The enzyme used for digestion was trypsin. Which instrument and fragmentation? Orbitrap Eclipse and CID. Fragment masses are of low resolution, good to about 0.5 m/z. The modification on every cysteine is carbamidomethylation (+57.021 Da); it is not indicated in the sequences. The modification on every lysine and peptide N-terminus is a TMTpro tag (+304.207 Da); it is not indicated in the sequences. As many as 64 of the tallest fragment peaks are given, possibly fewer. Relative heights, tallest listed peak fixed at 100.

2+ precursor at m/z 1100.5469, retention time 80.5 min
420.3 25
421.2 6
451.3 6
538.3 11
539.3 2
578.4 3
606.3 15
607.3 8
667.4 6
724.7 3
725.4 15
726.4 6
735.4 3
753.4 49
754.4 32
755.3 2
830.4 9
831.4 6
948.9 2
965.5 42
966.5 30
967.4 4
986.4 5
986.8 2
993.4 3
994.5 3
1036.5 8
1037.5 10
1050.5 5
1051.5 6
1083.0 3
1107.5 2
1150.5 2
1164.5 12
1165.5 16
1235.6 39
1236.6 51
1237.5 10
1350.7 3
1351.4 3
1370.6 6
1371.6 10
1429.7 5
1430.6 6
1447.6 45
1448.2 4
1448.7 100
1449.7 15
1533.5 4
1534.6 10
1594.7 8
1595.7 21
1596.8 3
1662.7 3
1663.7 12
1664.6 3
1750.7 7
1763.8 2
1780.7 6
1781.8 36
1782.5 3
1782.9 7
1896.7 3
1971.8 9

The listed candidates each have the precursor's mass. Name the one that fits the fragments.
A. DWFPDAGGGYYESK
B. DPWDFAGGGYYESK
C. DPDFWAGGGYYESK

Answer A: DWFPDAGGGYYESK.

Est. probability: 99%
Matched peaks: 753.4 b3 | 1447.6 y11 | 965.5 b5 | 1235.6 y9 | 966.5 b5 isotope | 420.3 b1 | 606.3 b2 | 725.4 a3 | 1164.5 y8 | 538.3 y2 | 830.4 y4 | 1594.7 y12 | 1036.5 b6 | 607.3 b2 isotope | 831.4 y4 isotope | 451.3 y1 | 421.2 b1 isotope | 1370.6 b10 | 1430.6 y11-NH3 | 667.4 y3 | 1780.7 y13 | 1050.5 y6 | 1429.7 y11-H2O | 1533.5 b11 | 578.4 a2 | 1350.7 y10 | 735.4 b3-H2O | 993.4 y5 | 1662.7 b12 | 539.3 y2 isotope | 1763.8 y13-NH3 | 1150.5 b8 | 1107.5 y7